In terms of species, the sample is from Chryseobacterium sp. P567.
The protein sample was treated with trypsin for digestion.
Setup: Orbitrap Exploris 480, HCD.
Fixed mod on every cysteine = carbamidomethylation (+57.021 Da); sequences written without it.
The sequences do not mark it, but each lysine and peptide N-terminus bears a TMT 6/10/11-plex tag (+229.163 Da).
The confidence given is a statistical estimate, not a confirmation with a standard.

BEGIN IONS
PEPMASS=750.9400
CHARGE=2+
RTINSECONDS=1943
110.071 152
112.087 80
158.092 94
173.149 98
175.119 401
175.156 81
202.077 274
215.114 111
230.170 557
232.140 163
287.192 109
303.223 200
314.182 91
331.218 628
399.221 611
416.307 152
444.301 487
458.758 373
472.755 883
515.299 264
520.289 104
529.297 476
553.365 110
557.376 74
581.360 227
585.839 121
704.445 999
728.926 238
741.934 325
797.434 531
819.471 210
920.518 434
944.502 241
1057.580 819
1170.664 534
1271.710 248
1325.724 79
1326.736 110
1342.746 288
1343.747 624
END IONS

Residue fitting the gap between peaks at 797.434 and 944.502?
Measured gap 147.068 versus residue mass 147.068: a match to phenylalanine (F).

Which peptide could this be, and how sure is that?
TLHTDFIIVGR - 99%

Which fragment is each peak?
y6 = 704.45; b6++ = 472.76; b7 = 1057.58; b1 = 331.22; b5++ = 399.22; intact tag = 230.17; b8 = 1170.66; b5 = 797.43; b2 = 444.30; b7++ = 529.30; y8 = 920.52; y1 = 175.12; prec-H2O++ = 741.93; b6 = 944.50; b3 = 581.36; y7 = 819.47; a1 = 303.22; y2 = 232.14; imm H = 110.07; a2 = 416.31; b8++ = 585.84; y2-NH3 = 215.11; a3 = 553.37; b7-H2O++ = 520.29; y1-NH3 = 158.09; y3-NH3 = 314.18; imm R-NH3 = 112.09; y5 = 557.38

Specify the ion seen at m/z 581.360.
Assignment for m/z 581.360: b3, i.e. the first 3 residues (TLH), charge 1+.

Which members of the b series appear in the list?
b1, b2, b3, b5, b6, b7 and b8.

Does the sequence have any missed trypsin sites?
No, none.

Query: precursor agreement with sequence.
We calculate m/z 750.9404, so the error is -0.6 ppm.